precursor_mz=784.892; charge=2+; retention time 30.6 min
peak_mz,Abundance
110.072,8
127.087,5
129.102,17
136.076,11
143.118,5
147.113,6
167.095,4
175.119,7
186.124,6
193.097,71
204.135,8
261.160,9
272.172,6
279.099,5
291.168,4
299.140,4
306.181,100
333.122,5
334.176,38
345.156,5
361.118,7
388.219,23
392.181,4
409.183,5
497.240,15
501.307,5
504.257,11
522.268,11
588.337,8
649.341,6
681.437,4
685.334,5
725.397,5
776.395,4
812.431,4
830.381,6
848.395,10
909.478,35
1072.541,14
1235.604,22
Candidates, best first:
- [Carbamidomethyl]-YIYYPSHSLPSGK, 70%
Neutral mass: 1567.769 Da
Peak annotations:
mz,ion
147.113,y1+
204.135,y2+
291.168,y3+
388.219,y4+
501.307,y5+
588.337,y6+
725.397,y7+
812.431,y8+
909.478,y9+
1072.541,y10+
1235.604,y11+
334.176,b2+
497.240,b3+
129.102,y1-H2O+
186.124,y2-H2O+
193.097,a1+
306.181,a2+
409.183,int(PSHS)
522.268,int(PSHSL)
110.072,Imm-H
136.076,Imm-Y

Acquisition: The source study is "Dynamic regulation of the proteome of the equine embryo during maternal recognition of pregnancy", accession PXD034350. The material is from Equus caballus. The study examines how the proteome and transcriptome of the equine embryo change during maternal recognition of pregnancy. Embryos were collected by uterine flushing from mares on days 10 to 13 after ovulation, and proteins were compared mainly between small (≤5 mm) and large (≥7 mm) embryos. Conditions of this sample: material: embryo (conceptus). Enzyme used for proteolysis: trypsin. Fragmentation: HCD; instrument: Q Exactive HF.